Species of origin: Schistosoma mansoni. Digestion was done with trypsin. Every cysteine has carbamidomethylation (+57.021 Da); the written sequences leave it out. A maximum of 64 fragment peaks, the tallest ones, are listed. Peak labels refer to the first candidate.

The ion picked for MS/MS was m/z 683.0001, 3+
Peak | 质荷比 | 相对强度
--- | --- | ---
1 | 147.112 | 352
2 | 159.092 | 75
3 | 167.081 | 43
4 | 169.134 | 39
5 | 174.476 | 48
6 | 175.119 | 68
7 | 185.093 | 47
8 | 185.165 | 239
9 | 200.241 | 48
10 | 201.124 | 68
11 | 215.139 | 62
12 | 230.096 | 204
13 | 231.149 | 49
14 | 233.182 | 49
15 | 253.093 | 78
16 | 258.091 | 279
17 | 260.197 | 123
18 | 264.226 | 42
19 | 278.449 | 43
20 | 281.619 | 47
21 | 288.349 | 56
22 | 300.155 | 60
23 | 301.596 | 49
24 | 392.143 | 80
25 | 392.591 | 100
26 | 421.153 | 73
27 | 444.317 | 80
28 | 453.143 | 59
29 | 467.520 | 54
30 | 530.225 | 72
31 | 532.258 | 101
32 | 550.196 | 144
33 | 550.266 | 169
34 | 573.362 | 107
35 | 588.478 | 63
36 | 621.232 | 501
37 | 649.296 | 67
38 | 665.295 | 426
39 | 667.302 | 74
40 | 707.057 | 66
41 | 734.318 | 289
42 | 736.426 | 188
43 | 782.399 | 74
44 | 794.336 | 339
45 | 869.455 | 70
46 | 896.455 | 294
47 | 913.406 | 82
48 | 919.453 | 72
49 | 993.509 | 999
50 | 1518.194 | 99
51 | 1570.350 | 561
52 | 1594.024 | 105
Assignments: 993.509 = y8, 621.232 = PCYEA internal, 665.295 = b5, 147.112 = y1, 794.336 = b6, 896.455 = y7, 734.318 = PCYEAI internal, 258.091 = PC internal, 230.096 = PC-28 internal, 736.426 = y6, 550.266 = b4, 550.196 = PCYE internal, 260.197 = y2, 573.362 = y5, 532.258 = b4-18, 444.317 = y4, 392.143 = FDE internal, 421.153 = PCY internal, 453.143 = CYE internal
First choice: [-17.0265]-QYKFDEFLPCYEAILK [near certain]
Chemical formula: C98H139N19O27S | Monoisotopic mass: 2045.9809 Da | Explained intensity: 63% | Neutral mass: 2045.978 Da | Order taken from the database: Q1-F4, F7-L8, A13-I14